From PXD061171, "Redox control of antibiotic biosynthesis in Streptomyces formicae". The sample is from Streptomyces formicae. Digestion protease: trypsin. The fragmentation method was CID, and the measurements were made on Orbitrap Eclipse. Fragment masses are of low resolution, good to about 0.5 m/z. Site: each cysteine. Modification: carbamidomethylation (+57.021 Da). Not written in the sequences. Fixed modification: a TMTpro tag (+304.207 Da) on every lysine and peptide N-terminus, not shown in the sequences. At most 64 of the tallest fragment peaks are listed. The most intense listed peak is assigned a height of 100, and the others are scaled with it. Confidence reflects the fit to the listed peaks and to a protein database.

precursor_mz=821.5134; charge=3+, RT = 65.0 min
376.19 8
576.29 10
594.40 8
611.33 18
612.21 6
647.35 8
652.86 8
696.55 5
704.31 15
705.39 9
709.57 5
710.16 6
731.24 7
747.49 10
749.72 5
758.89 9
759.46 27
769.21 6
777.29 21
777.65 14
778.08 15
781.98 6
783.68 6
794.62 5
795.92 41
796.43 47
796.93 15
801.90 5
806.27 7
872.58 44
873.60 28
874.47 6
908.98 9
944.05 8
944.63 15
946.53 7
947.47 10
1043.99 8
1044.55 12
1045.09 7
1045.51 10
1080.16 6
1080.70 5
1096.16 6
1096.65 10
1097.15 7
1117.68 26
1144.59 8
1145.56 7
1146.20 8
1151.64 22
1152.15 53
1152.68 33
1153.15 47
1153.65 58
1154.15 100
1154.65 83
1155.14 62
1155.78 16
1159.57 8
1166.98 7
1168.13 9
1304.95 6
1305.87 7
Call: AAEAGIEVLKPAKPR
Estimated probability: 90%
PTMs: only the fixed ones
Calculated monoisotopic mass: 2461.5202 Da
Precursor mass error: -0.7 ppm
Matched intensity: 24%
Protein: Methionyl-tRNA formyltransferase (fmt, A0A291Q3C6)
Location: 53-67
Species: Streptomyces formicae
Neutral mass: 2461.518 Da
Peaks accounted for: b1 at 376.19, b3 at 576.29, b4 at 647.35, y6^2 at 652.86, y14^3 at 696.55, b5 or y3 at 704.31, y7^2 at 709.57, y8^2 at 759.46, b10^2 at 796.43, y5 at 872.58, y5 13C at 873.60, y11^2 at 908.98, y12^2 at 944.05, b7 at 946.53, y14^2 at 1044.55, b13^2 at 1096.65, b14^2 at 1144.59, y6 at 1304.95